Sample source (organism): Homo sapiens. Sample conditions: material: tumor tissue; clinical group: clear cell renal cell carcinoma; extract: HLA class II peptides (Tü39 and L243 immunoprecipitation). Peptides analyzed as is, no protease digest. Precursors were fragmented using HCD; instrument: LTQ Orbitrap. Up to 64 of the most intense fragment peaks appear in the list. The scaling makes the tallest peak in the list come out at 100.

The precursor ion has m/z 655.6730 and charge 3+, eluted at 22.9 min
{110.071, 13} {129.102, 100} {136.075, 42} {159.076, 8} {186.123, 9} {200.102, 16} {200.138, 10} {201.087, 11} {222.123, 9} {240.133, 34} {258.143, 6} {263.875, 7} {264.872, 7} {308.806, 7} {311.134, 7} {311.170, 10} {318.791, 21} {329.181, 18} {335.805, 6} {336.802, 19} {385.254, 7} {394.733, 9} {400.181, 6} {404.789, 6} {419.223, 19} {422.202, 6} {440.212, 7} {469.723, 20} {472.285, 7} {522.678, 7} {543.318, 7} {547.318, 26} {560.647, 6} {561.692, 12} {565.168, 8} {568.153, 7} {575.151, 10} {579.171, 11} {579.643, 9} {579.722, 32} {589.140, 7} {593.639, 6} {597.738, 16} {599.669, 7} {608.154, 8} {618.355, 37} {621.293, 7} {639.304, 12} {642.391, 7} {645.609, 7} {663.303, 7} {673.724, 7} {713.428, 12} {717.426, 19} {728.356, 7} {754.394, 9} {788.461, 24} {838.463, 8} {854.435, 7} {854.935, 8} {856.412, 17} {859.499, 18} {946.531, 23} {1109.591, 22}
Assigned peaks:
| m/z | ion |
|---|---|
| 419.223 | y5 |
| 547.318 | y6 +K |
| 618.355 | y7 +A |
| 717.426 | y8 +V |
| 788.461 | y9 +A |
| 394.733 | y9^2 |
| 859.499 | y10 +A |
| 946.531 | y11 +S |
| 1109.591 | y12 +Y |
| 754.394 | y16^2 |
| 854.435 | y18^2 +AE |
| 258.143 | b2 +EK |
| 329.181 | b3 +A |
| 728.356 | b7 |
| 856.412 | b8 +Q |
| 240.133 | b2-18 |
| 311.170 | b3-18 |
| 440.212 | b4-18 |
| 639.304 | b6-18 |
| 159.076 | internal SA |
| 186.123 | internal KG |
| 200.102 | internal AQ |
| 200.138 | internal KA |
| 201.087 | internal AE |
| 385.254 | internal AKGK |
| 400.181 | internal AEAQ |
| 136.075 | imm. Y |
| 854.935 | y18^2 13C |
First choice: EKAEAQAQYSAAVAKGKSAG (0.99)
PTMs: none
Molecular formula: C83H137N25O30
Calculated mass: 1963.9963 Da
Mass error: +0.4 ppm
Protein: Inter-alpha-trypsin inhibitor heavy chain H4 (ITIH4, Q14624)
Neutral mass: 1963.997 Da
Order taken from the database: E1-K2, A5-A7, G16-G20